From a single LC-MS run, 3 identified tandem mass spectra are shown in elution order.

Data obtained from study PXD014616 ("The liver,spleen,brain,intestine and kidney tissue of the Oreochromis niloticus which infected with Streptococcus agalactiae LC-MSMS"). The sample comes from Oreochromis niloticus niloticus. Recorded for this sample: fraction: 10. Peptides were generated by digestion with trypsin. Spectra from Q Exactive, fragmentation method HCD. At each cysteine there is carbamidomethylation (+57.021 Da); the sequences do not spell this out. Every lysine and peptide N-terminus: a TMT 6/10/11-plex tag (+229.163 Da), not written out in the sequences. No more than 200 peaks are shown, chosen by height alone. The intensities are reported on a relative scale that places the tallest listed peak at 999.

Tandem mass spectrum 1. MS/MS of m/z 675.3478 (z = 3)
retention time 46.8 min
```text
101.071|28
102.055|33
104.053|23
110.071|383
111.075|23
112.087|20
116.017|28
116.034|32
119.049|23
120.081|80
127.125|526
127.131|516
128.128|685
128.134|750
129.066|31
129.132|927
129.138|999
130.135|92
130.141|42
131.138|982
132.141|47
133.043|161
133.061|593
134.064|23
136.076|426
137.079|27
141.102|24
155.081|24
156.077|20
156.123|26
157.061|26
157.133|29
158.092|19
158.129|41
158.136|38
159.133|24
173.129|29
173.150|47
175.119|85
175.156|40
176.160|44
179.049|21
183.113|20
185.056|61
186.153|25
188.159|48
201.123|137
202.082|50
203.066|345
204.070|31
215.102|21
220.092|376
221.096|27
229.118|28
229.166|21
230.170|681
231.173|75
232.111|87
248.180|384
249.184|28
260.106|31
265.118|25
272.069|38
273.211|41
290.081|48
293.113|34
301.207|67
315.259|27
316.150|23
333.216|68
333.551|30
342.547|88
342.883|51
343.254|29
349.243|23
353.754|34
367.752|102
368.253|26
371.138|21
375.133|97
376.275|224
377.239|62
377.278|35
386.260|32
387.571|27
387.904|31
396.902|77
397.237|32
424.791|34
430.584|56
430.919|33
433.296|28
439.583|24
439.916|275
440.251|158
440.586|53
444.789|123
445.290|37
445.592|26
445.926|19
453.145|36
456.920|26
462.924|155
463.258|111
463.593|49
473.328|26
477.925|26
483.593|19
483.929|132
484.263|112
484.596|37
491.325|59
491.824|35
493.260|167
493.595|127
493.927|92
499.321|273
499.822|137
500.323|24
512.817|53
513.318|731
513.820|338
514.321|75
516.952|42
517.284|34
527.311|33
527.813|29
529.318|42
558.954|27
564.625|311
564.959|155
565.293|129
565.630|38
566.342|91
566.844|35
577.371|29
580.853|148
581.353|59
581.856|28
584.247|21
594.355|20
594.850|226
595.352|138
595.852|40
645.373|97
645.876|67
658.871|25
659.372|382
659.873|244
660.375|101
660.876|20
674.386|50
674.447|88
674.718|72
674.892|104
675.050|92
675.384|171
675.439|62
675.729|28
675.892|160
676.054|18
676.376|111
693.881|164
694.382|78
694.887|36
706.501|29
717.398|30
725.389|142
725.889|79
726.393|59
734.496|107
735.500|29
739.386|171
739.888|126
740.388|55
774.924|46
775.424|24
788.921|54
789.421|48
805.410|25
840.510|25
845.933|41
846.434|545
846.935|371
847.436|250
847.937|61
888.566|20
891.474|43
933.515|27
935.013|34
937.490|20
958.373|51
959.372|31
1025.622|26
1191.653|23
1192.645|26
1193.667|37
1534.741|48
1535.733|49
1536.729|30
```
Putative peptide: FKPGHYECVDISN
Reliability: 0.99
Monoisotopic mass: 2023.0239 Da | Bonds covered: 11 of 12 | Taxon: Oreochromis niloticus
Marked peaks: 102.06 (immonium E) | 110.07 (immonium H) | 111.08 (immonium H+i) | 116.03 (y1-NH3) | 120.08 (immonium F) | 127.13 (reporter ion) | 127.13 (reporter ion) | 128.13 (reporter ion) | 128.13 (reporter ion) | 129.13 (reporter ion) | 129.14 (reporter ion) | 130.14 (reporter ion) | 130.14 (reporter ion) | 131.14 (reporter ion) | 132.14 (reporter ion+i) | 133.04 (immonium C(cam)) | 133.06 (y1) | 134.06 (y1+i) | 136.08 (immonium Y) | 137.08 (immonium Y+i) | 155.08 (PG internal) | 173.13 (IS-CO internal) | 183.11 (IS-H2O internal) | 201.12 (IS internal) | 202.08 (y2-H2O) | 203.07 (y2-NH3) | 204.07 (y2-NH3+i) | 215.10 (VD internal) | 220.09 (y2) | 221.10 (y2+i) | 229.12 (DI internal) | 230.17 (whole tag) | 231.17 (whole tag+i) | 232.11 (CV-CO internal) | 260.11 (CV internal) | 265.12 (YE-CO internal) | 272.07 (EC-H2O internal) | 290.08 (EC internal) | 293.11 (YE internal) | 316.15 (y3-NH3) | 349.24 (a1) | 367.75 (b2^2) | 368.25 (b2^2+i) | 375.13 (CVD internal) | 377.24 (b1) | 444.79 (b4^2) | 445.29 (b4^2+i) | 453.15 (YEC internal) | 513.32 (b5^2) | 513.82 (b5^2+i) | 514.32 (b5^2+2i) | 584.25 (PGHYE internal) | 594.85 (b6^2) | 595.35 (b6^2+i) | 595.85 (b6^2+2i) | 659.37 (b7^2) | 659.87 (b7^2+i) | 660.38 (b7^2+2i) | 660.88 (b7^2+3i) | 706.50 (a2) | 734.50 (b2) | 735.50 (b2+i) | 739.39 (b8^2) | 739.89 (b8^2+i) | 740.39 (b8^2+2i) | 788.92 (b9^2) | 789.42 (b9^2+i) | 846.43 (b10^2) | 846.94 (b10^2+i) | 847.44 (b10^2+2i) | 847.94 (b10^2+3i) | 888.57 (b4) | 937.49 (b12-H2O^2) | 1025.62 (b5)

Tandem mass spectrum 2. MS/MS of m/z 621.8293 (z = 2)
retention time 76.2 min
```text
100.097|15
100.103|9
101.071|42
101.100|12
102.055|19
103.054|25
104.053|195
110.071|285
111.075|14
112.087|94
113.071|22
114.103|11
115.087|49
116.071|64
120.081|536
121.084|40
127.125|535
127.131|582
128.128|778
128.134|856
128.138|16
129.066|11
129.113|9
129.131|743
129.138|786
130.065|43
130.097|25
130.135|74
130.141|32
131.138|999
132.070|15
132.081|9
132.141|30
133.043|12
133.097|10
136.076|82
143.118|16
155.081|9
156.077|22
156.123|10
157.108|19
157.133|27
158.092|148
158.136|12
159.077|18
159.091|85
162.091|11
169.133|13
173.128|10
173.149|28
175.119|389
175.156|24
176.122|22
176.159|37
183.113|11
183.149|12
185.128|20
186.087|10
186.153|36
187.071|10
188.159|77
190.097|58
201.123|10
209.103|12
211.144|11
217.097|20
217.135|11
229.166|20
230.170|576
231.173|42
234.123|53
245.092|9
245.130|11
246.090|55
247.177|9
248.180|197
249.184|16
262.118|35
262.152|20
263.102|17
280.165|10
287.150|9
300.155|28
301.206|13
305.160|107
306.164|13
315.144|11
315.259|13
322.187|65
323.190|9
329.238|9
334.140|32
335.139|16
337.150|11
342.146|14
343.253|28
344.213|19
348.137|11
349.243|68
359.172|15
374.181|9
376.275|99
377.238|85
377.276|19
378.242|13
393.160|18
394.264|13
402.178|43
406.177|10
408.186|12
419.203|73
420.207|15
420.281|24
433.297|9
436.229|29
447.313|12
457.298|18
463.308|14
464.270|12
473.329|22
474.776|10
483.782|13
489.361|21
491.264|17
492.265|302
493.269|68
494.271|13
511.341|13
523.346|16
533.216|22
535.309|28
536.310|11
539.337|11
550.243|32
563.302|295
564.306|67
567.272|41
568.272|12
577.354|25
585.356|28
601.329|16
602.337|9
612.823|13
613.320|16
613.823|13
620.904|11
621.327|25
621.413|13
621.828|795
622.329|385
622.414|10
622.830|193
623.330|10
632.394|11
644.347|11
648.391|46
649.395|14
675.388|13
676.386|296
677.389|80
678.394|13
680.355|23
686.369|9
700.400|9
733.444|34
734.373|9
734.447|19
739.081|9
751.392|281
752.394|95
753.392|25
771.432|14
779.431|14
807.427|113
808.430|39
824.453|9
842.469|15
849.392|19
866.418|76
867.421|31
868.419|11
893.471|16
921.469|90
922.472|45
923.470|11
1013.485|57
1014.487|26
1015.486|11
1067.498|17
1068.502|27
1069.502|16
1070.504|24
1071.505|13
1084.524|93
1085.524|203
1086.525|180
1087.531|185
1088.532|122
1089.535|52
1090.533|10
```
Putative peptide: FDAIMNFR
Reliability: 0.99
Monoisotopic mass: 1241.6430 Da | Bonds covered: 7 of 7 | Taxon: Oreochromis niloticus
Marked peaks: 104.05 (immonium M) | 112.09 (immonium R-NH3) | 120.08 (immonium F) | 121.08 (immonium F+i) | 127.13 (reporter ion) | 127.13 (reporter ion) | 128.13 (reporter ion) | 128.13 (reporter ion) | 128.14 (reporter ion) | 129.11 (immonium R) | 129.13 (reporter ion) | 129.14 (reporter ion) | 130.14 (reporter ion) | 130.14 (reporter ion) | 131.14 (reporter ion) | 132.14 (reporter ion+i) | 157.11 (y1-H2O) | 157.13 (AI-CO internal) | 158.09 (y1-NH3) | 159.08 (DA-CO internal) | 175.12 (y1) | 176.12 (y1+i) | 185.13 (AI internal) | 187.07 (DA internal) | 217.14 (IM-CO internal) | 230.17 (whole tag) | 231.17 (whole tag+i) | 234.12 (NF-CO internal) | 245.13 (IM internal) | 246.09 (MN internal) | 262.12 (NF internal) | 300.16 (DAI internal) | 305.16 (y2-NH3) | 306.16 (y2-NH3+i) | 322.19 (y2) | 323.19 (y2+i) | 349.24 (a1) | 359.17 (IMN internal) | 377.24 (b1) | 378.24 (b1+i) | 393.16 (MNF internal) | 419.20 (y3-NH3) | 420.21 (y3-NH3+i) | 436.23 (y3) | 464.27 (a2) | 492.27 (b2) | 493.27 (b2+i) | 494.27 (b2+2i) | 535.31 (a3) | 536.31 (a3+i) | 550.24 (y4-NH3) | 563.30 (b3) | 564.31 (b3+i) | 567.27 (y4) | 568.27 (y4+i) | 612.82 (parent-H2O^2) | 613.32 (parent-NH3^2) | 613.82 (parent-NH3^2+i) | 621.83 (parent^2) | 622.33 (parent^2+i) | 622.83 (parent^2+2i) | 623.33 (parent^2+3i) | 648.39 (a4) | 649.40 (a4+i) | 676.39 (b4) | 677.39 (b4+i) | 678.39 (b4+2i) | 680.36 (y5) | 751.39 (y6) | 752.39 (y6+i) | 753.39 (y6+2i) | 779.43 (a5) | 807.43 (b5) | 808.43 (b5+i) | 849.39 (y7-NH3) | 866.42 (y7) | 867.42 (y7+i) | 868.42 (y7+2i) | 893.47 (a6) | 921.47 (b6) | 922.47 (b6+i) | 923.47 (b6+2i)

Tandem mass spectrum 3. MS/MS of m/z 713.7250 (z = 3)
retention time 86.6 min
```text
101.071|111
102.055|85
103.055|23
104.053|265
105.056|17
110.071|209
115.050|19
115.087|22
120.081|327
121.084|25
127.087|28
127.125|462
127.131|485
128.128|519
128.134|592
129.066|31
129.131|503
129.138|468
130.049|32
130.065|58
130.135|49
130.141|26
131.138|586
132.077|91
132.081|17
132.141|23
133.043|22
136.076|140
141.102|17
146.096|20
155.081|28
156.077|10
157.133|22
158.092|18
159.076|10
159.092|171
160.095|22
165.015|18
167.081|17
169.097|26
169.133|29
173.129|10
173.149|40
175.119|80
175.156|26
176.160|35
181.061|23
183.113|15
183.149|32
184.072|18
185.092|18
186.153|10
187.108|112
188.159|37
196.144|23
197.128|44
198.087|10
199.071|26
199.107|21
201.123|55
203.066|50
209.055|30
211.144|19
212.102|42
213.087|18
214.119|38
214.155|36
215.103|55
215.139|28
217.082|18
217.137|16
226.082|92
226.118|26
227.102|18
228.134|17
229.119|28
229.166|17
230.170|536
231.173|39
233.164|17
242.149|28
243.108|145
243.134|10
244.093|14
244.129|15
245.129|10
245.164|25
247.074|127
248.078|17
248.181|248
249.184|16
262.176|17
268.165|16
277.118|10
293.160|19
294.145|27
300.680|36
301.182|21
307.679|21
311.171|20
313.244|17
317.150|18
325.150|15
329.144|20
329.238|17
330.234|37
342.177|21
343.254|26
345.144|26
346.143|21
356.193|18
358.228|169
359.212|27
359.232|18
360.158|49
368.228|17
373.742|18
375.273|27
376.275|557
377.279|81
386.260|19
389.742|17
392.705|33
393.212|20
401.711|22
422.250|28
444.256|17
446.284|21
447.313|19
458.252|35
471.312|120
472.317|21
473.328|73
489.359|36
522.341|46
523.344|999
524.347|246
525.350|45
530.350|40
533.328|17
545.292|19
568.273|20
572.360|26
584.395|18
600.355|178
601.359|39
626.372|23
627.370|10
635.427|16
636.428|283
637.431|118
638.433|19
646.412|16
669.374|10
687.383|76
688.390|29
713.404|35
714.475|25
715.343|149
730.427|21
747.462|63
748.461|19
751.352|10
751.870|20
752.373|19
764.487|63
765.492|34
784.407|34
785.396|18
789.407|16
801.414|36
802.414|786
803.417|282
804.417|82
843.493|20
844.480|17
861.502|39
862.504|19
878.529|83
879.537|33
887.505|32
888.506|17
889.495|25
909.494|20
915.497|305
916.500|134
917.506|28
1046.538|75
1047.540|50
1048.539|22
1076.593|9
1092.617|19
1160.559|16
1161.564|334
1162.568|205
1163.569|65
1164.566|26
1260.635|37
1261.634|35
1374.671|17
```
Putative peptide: QLESDIMDVNQIFK as its M+1 isotope
Reliability: 0.99
Monoisotopic mass: 2137.1495 Da | Bonds covered: 13 of 13 | Taxon: Oreochromis niloticus
Marked peaks: 101.07 (immonium Q) | 102.06 (immonium E) | 104.05 (immonium M) | 105.06 (immonium M+i) | 120.08 (immonium F) | 121.08 (immonium F+i) | 127.13 (reporter ion) | 127.13 (reporter ion) | 128.13 (reporter ion) | 128.13 (reporter ion) | 129.13 (reporter ion) | 129.14 (reporter ion) | 130.14 (reporter ion) | 130.14 (reporter ion) | 131.14 (reporter ion) | 132.14 (reporter ion+i) | 187.11 (DV-CO internal) | 199.07 (ES-H2O internal) | 201.12 (DI-CO internal) | 203.07 (SD internal) | 214.12 (VN internal) | 214.16 (QI-CO internal) | 215.10 (DV internal) | 215.14 (LE-CO internal) | 217.08 (ES internal) | 229.12 (DI internal) | 230.17 (whole tag) | 231.17 (whole tag+i) | 242.15 (QI internal) | 243.11 (NQ internal) | 243.13 (LE internal) | 247.07 (MD internal) | 248.08 (MD internal+i) | 262.18 (y2^2) | 329.14 (DVN internal) | 330.23 (a1) | 342.18 (VNQ internal) | 346.14 (MDV internal) | 356.19 (NQI internal) | 358.23 (b1) | 359.23 (b1+i) | 360.16 (DIM internal) | 376.28 (y1) | 377.28 (y1+i) | 471.31 (b2) | 472.32 (b2+i) | 523.34 (y2) | 524.35 (y2+i) | 525.35 (y2+2i) | 572.36 (a3) | 600.36 (b3) | 601.36 (b3+i) | 636.43 (y3) | 637.43 (y3+i) | 638.43 (y3+2i) | 669.37 (b4-H2O) | 687.38 (b4) | 688.39 (b4+i) | 747.46 (y4-NH3) | 748.46 (y4-NH3+i) | 764.49 (y4) | 765.49 (y4+i) | 784.41 (b5-H2O) | 802.41 (b5) | 803.42 (b5+i) | 804.42 (b5+2i) | 861.50 (y5-NH3) | 862.50 (y5-NH3+i) | 878.53 (y5) | 879.54 (y5+i) | 887.51 (a6) | 888.51 (a6+i) | 915.50 (b6) | 916.50 (b6+i) | 917.51 (b6+2i) | 1046.54 (b7) | 1047.54 (b7+i) | 1048.54 (b7+2i) | 1092.62 (y7) | 1161.56 (b8) | 1162.57 (b8+i) | 1163.57 (b8+2i) | 1164.57 (b8+3i) | 1260.64 (b9) | 1261.63 (b9+i) | 1374.67 (b10)